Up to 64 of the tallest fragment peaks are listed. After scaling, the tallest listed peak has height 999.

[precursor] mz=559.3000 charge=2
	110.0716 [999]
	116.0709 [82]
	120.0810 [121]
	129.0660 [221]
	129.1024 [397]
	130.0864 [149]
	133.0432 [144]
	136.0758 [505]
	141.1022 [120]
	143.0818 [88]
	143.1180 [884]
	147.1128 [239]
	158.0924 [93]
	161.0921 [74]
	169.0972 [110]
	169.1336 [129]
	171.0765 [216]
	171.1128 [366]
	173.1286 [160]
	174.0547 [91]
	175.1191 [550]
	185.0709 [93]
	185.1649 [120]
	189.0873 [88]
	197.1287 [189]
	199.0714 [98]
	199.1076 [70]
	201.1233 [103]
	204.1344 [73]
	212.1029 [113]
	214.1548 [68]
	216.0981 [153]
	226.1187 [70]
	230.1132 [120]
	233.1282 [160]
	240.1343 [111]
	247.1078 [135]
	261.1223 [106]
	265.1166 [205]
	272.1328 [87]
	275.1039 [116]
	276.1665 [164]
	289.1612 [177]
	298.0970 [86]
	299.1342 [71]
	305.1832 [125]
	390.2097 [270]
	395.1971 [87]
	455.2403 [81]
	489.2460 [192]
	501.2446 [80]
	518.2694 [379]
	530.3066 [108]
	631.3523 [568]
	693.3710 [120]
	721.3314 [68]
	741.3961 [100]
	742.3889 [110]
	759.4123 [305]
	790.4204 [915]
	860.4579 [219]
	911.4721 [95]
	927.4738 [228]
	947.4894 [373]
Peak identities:
* 175.1191 = y1 +R
* 289.1612 = y2 +N
* 390.2097 = y3 +T
* 518.2694 = y4 +Q
* 631.3523 = y5 +L
* 759.4123 = y6 +Q
* 860.4579 = y7 +T
* 947.4894 = y8 +S
* 171.1128 = b2 +GL
* 158.0924 = y1-NH3
* 272.1328 = y2-NH3
* 501.2446 = y4-NH3
* 741.3961 = y6-H2O
* 742.3889 = y6-NH3
* 240.1343 = b3-H2O
* 143.1180 = a2
Top hit: GLSTQLQTNR, very strong
Modifications: none
Mass error: -2.9 ppm
Order taken from the database: G1-L2

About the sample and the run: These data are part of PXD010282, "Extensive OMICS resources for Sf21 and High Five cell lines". The study covers Spodoptera frugiperda and Trichoplusia ni. Cleaved with trypsin. Where isotope peaks gave a fragment's charge, it was converted to its singly charged m/z.